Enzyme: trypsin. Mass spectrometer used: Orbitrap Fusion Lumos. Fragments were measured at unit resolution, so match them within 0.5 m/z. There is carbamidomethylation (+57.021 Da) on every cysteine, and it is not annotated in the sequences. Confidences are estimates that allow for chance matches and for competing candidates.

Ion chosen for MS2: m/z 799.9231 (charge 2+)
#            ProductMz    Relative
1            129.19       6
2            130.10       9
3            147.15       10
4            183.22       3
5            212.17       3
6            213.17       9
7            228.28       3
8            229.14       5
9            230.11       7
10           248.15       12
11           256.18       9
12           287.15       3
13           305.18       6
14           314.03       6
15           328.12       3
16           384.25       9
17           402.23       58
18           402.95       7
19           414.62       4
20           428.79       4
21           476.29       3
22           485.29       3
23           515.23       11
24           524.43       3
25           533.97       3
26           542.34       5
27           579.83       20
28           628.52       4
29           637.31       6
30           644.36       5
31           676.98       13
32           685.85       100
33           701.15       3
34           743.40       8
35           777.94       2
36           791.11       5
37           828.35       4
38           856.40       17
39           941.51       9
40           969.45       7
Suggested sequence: LDPDTISRGELPGTK (prob. 99%)
Calculated mass: 1597.8312 Da | Precursor error: +0.3 ppm | Bonds covered: 10 of 14 | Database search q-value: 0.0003 | Order not fixed by the main ion series: P3-D4, I6-G9
Peak assignments:
129.19  y1-H2O
130.10  y1-NH3
147.15  y1
229.14  b2
230.11  y2-H2O
248.15  y2
287.15  y3-H2O
305.18  y3
384.25  y4-H2O
402.23  y4
515.23  y5
542.34  b5
579.83  y11²⁺
644.36  y6
685.85  y13²⁺
743.40  y14²⁺
791.11  precursor-H2O²⁺